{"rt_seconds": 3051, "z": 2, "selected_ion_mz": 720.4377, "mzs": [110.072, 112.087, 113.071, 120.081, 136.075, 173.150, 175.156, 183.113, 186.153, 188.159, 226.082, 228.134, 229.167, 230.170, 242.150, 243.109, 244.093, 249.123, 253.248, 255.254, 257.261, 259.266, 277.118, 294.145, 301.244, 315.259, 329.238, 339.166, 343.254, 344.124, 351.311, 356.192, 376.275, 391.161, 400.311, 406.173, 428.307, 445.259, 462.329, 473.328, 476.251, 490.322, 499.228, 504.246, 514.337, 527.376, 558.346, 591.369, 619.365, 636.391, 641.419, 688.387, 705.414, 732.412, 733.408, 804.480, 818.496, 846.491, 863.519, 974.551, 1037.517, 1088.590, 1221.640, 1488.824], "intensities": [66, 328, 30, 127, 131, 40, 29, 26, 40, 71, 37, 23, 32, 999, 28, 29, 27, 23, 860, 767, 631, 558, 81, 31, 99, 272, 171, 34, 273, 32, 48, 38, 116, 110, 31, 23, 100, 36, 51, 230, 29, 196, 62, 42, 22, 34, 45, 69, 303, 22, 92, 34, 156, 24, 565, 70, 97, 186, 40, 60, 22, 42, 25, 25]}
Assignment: (+229.16)-VVVNYYPK(+229.16)
Estimated confidence: 0.99
Elemental formula: C64[13C]8H112N12[15N]2O16
Explained intensity: 27%
Residues whose order the peaks leave open: none
Ions assigned:
- 136.08: imm. Y
- 230.17: tag ion
- 301.24: a1
- 329.24: b1
- 376.28: y1
- 400.31: a2
- 428.31: b2
- 473.33: y2
- 527.38: b3
- 619.37: y3-NH3
- 636.39: y3
- 641.42: b4
- 804.48: b5

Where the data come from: The sample material stems from Lathyrus oleraceus subsp. oleraceus. Sample conditions: material: seed protein isolate. Protein cleavage by trypsin. Tandem mass spectra were obtained on Q Exactive.